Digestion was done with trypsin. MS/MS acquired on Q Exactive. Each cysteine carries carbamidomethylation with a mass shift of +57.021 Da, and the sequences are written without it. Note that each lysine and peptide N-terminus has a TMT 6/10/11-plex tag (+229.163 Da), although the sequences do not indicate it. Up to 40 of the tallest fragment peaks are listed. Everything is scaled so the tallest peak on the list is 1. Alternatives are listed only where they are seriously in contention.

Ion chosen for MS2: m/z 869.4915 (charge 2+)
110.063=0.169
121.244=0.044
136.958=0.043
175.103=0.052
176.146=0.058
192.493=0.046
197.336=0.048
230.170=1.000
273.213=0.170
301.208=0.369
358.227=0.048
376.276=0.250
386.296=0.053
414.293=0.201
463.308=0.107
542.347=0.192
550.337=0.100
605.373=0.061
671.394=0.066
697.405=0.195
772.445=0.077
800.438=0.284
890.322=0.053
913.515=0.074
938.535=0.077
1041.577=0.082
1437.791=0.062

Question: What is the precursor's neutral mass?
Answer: By the relation M = (m/z − 1.00728) × 2, M is 1736.968 Da.

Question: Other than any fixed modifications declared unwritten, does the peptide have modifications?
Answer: None.

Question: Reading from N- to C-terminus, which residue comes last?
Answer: Lysine, K.

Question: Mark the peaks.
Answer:
y1 +K	376.276
y2 +S	463.308
y3 +S	550.337
y4 +F	697.405
y6 +LQ	938.535
y10	1437.791
b1 +A	301.208
b2 +L	414.293
b3 +Q	542.347
b4 +E	671.394
b5 +E	800.438
b6 +L	913.515
b7 +Q	1041.577
a1	273.213
a2	386.296
a5	772.445
cleaved tag	230.170

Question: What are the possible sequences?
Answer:
1. ALQEELQFSSK, 99%

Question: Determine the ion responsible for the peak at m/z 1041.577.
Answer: The ion observed at m/z 1041.577 is b7. It represents the first 7 residues (ALQEELQ), charge 1+.

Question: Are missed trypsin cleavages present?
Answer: Missed sites: 0.

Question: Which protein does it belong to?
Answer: Rho guanine nucleotide exchange factor 18 (ARHGEF18, Q6ZSZ5), residues 476 to 486.

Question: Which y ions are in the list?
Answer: y1, y2, y3, y4, y6 and y10.